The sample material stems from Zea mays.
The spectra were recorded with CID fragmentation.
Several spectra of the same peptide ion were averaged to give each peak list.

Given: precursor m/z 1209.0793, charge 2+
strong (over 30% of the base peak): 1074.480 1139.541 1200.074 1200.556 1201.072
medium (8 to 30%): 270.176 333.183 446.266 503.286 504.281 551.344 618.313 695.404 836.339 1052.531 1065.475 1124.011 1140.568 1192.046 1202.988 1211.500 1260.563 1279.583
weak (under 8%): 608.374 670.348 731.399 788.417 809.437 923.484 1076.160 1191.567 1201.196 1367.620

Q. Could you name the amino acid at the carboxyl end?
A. R, that is, arginine.

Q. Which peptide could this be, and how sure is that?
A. GLVPLAGSNNESW(+15.99)C(+57.02)QGLDGLASR
Chance of being right: 0.99

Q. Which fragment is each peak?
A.
| m/z | ion |
|---|---|
| 270.176 | b3 |
| 333.183 | y3 |
| 446.266 | y4 |
| 503.286 | y5 |
| 551.344 | b6 |
| 608.374 | b7 |
| 618.313 | y6 |
| 695.404 | b8 |
| 731.399 | y7 |
| 788.417 | y8 |
| 809.437 | b9 |
| 923.484 | b10 |
| 1052.531 | b11 |
| 1065.475 | y20-H2O++ |
| 1074.480 | y20++ |
| 1124.011 | y21++ |
| 1139.541 | b12 |
| 1200.074 | precursor-H2O++ |
| 1200.556 | precursor-NH3++ |
| 1201.072 | precursor-NH3++ isotope |
| 1260.563 | y11-H2O |

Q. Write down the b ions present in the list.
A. b3, b6, b7, b8, b9, b10, b11 and b12.

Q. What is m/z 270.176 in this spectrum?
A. At m/z 270.176: b3, corresponding to the first 3 residues (GLV), charge 1+.

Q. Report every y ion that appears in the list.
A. y3, y4, y5, y6, y7, y8, y20 and y21.